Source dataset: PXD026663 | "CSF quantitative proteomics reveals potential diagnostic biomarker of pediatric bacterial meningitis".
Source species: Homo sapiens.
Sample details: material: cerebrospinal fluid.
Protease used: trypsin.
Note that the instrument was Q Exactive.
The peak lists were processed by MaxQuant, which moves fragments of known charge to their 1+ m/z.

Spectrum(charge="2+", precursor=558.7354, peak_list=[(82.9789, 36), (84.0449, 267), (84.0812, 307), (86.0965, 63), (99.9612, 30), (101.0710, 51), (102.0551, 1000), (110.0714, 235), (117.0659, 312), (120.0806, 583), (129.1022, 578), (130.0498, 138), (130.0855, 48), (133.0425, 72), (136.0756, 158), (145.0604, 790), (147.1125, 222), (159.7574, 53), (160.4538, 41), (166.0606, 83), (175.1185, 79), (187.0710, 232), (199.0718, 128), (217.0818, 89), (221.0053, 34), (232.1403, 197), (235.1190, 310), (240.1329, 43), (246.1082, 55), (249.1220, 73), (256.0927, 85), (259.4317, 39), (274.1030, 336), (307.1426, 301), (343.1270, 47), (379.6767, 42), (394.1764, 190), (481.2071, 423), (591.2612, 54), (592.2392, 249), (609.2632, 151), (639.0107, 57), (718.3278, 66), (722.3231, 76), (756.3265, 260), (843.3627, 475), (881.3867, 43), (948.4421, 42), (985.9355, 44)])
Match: SGESFQSSC(cam)K - 99%
Formula: C44H69N13O19S; Matched intensity: 79%; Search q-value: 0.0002; Organism: Homo sapiens
Peak assignments: immonium E-18 = 84.0449, immonium K-17 = 84.0812, immonium Q = 101.0710, immonium E = 102.0551, a2 = 117.0659, immonium F = 120.0806, y1-18 = 129.1022, y1-17 = 130.0855, immonium C(cam) = 133.0425, b2 = 145.0604, y1 = 147.1125, int. GE = 187.0710, int. ES-18 = 199.0718, int. ES = 217.0818, a3 = 246.1082, b3-18 = 256.0927, b3 = 274.1030, y2 = 307.1426, b4-18 = 343.1270, y3 = 394.1764, y4 = 481.2071, y5-18 = 591.2612, y5-17 = 592.2392, y5 = 609.2632, y6 = 756.3265, y7 = 843.3627